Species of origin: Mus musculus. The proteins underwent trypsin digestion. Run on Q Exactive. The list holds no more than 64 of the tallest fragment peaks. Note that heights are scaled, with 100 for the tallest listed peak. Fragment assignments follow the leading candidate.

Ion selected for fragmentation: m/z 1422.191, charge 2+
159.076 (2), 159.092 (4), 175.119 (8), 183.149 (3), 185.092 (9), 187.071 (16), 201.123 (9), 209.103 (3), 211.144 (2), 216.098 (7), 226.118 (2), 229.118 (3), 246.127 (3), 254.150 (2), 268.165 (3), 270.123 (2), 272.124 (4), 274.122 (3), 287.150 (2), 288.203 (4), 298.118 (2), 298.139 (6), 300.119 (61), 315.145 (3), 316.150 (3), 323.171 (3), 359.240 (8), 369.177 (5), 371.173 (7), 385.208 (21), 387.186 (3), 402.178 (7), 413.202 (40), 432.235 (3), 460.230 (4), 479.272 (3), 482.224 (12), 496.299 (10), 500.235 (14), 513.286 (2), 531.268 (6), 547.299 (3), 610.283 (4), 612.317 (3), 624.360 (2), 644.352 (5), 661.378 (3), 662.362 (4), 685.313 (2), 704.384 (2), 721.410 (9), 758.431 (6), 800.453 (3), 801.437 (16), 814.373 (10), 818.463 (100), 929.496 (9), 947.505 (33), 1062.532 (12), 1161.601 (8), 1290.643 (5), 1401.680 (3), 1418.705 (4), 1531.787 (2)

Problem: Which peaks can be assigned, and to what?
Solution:
y1 +R: 175.119
y2 +L: 288.203
y3 +A: 359.240
y4 +H: 496.299
y5 +Q: 624.360
y6 +P: 721.410
y7 +P: 818.463
y8 +E: 947.505
y9 +D: 1062.532
y10 +V: 1161.601
y11 +E: 1290.643
y12 +Q: 1418.705
y13 +L: 1531.787
b2 +[Acetyl]-AA: 185.092
b3 +D: 300.119
b4 +I: 413.202
b5 +S: 500.235
b7 +QW: 814.373
y4-NH3: 479.272
y6-NH3: 704.384
y7-NH3: 801.437
y8-H2O: 929.496
y12-NH3: 1401.680
b5-H2O: 482.224
b6-H2O: 610.283
a3: 272.124
a4: 385.208
internal AD-CO: 159.076
internal PL-CO: 183.149
internal AD: 187.071
internal IS: 201.123
internal HA: 209.103
internal PL: 211.144
internal SQ: 216.098
internal PQ: 226.118
internal DI: 229.118
internal LC[Carbamidomethyl]-CO: 246.127
internal GPL: 268.165
internal LC[Carbamidomethyl]: 274.122
internal QW-CO: 287.150
internal DIS-H2O: 298.139
internal QW: 315.145
internal DIS: 316.150
internal PPQ: 323.171
internal PLC[Carbamidomethyl]: 371.173
internal ADIS: 387.186
internal SQW: 402.178
internal PPQH: 460.230
internal PPQHA: 531.268
internal PQHAL: 547.299
internal PLC[Carbamidomethyl]LQ: 612.317
internal PPQHAL: 644.352
Imm-W: 159.092

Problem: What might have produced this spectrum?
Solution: [Acetyl]-AADISQWAGPLC[Carbamidomethyl]LQEVDEPPQHALR (prob. 0.99)

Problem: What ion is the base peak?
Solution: For m/z 818.463, the assignment is y7: the last 7 residues (PPQHALR), charge 1+.